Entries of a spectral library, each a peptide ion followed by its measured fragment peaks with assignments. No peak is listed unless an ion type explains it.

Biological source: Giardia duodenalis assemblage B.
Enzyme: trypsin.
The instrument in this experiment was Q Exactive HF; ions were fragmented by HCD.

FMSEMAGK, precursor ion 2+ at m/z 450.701
84.045 21 immonium E-H2O
84.081 35 immonium K-NH3
102.055 25 immonium E
104.053 22 immonium M
120.081 100 immonium F
129.102 55 y1-H2O
130.086 21 y1-NH3
147.113 31 y1
186.123 5 y2-H2O
204.136 21 y2
251.121 56 a2
275.171 16 y3
348.123 12 internal-MSE
406.211 15 y4
622.285 46 y6
753.324 13 y7
Reliability: firm